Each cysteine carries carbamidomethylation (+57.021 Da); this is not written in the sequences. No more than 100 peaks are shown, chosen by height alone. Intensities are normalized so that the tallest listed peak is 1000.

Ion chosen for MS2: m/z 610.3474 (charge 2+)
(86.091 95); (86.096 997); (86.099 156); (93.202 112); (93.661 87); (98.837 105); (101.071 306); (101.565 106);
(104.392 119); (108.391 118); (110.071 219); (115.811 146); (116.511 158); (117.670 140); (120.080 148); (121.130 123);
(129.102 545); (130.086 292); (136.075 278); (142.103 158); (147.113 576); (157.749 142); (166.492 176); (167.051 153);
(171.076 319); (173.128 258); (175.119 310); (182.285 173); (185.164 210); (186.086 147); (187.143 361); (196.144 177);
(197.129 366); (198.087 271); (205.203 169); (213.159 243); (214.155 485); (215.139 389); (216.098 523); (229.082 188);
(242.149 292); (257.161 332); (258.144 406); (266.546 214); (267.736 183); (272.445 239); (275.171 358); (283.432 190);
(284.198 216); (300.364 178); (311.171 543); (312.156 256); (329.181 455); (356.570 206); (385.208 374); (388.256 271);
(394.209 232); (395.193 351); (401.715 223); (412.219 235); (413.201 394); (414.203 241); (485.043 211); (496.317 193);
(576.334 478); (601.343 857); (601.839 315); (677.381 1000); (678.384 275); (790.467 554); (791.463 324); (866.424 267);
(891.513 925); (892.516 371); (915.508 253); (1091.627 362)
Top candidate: QSLTLTSTIQK (near certain)
Chemical formula: C52H94N14O19
Monoisotopic mass: 1218.6820 Da
Bond coverage: 9 of 10
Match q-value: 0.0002
Observed mass: 1218.680 Da
Residues the ladder does not order: S7-T8
Peak annotations:
| m/z | ion |
|---|---|
| 86.096 | immonium L/I |
| 101.071 | a1 |
| 129.102 | y1-H2O |
| 130.086 | y1-NH3 |
| 147.113 | y1 |
| 187.143 | int(LT-CO) |
| 197.129 | int(LT-H2O) |
| 198.087 | b2-H2O |
| 214.155 | int(IQ-CO) |
| 215.139 | int(LT) |
| 216.098 | b2 |
| 242.149 | int(IQ) |
| 257.161 | y2-H2O |
| 258.144 | y2-NH3 |
| 275.171 | y2 |
| 311.171 | b3-H2O |
| 312.156 | b3-NH3 |
| 329.181 | b3 |
| 388.256 | y3 |
| 412.219 | b4-H2O |
| 413.201 | b4-NH3 |
| 576.334 | y5 |
| 601.343 | precursor-H2O^2 |
| 677.381 | y6 |
| 678.384 | y6 iso1 |
| 790.467 | y7 |
| 891.513 | y8 |
| 892.516 | y8 iso1 |
| 1091.627 | y10 |

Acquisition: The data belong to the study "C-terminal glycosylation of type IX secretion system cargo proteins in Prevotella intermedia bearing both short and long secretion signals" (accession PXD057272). In terms of species, the sample is from Prevotella intermedia ATCC 25611 = DSM 20706. Recorded for this sample: strain: ATCC 25611; medium: brain-heart infusion and tryptic soy broth with hemin, vitamin K and cysteine; time: 24 h growth. Protease for the digest: trypsin. Spectrometer: Orbitrap Fusion Lumos.